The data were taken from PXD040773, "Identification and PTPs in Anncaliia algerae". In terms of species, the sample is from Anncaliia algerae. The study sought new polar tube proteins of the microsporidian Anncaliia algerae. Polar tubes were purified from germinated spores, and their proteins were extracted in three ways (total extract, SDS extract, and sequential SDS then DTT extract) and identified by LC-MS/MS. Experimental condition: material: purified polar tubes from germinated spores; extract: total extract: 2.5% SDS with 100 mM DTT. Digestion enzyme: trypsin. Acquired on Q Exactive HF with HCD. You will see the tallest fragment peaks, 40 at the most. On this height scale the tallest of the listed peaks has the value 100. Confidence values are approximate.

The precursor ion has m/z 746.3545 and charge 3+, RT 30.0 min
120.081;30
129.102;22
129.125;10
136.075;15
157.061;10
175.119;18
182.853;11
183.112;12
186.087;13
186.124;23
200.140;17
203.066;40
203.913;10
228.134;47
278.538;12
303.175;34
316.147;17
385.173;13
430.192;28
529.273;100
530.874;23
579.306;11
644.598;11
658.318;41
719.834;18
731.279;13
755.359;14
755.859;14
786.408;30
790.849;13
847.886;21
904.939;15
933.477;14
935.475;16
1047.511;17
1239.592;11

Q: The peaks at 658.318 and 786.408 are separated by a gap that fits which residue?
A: It works out to 128.090, which fits lysine (K) (residue mass 128.095).

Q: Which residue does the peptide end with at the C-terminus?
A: Arginine, i.e. R.

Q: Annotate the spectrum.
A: y1 175.12; y2 303.18; y4 529.27; y5 658.32; y6 786.41; y7 933.48; y8 1047.51; y11^2 719.83; y12^2 755.36; y14^2 847.89; b2 203.07; b3 316.15; b4 430.19; int. NA 186.09; int. LN-CO 200.14; int. LN 228.13; imm. F 120.08; y12^2 13C 755.86

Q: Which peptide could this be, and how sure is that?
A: SDLNINAADFENFKEPEQR (confidence 0.99)